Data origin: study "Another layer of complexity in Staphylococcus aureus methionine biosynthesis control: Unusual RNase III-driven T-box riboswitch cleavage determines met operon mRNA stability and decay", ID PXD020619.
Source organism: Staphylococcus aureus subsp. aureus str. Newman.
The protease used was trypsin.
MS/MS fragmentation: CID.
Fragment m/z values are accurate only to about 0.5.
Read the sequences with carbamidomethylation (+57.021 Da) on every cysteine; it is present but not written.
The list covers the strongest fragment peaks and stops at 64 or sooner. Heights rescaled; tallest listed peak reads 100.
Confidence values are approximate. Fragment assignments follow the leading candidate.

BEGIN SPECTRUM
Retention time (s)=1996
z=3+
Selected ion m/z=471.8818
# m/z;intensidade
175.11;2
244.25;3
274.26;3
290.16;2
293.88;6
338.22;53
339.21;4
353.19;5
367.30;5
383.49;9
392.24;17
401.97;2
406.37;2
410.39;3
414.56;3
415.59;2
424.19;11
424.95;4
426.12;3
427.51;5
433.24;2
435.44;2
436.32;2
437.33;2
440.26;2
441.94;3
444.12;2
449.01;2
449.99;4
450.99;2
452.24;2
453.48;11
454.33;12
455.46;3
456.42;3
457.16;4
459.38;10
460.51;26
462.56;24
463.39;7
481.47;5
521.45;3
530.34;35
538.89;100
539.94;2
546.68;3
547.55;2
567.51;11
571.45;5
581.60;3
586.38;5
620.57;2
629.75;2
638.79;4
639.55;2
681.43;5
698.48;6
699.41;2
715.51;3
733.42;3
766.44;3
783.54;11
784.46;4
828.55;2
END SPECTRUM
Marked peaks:
175.11	y1
338.22	y2
453.48	y3
567.51	y4
681.43	y5
828.55	y6
586.38	b4
733.42	b5
367.30	b5 2+
424.19	b6 2+
481.47	b7 2+
538.89	b8 2+
Call: HRYEFNNDYR
Certainty: 0.99
Mods: none
Chemical formula: C62H84N20O19
Theoretical neutral mass: 1412.6222 Da
Precursor mass error: +1.0 ppm
Backbone bonds with an ion: 6 of 9
Protein match: CTP synthase (pyrG, A6QIX1)
Location: 462-471
Species: Staphylococcus aureus
Measured neutral mass: 1412.624 Da
Residues whose order the peaks leave open: H1-E4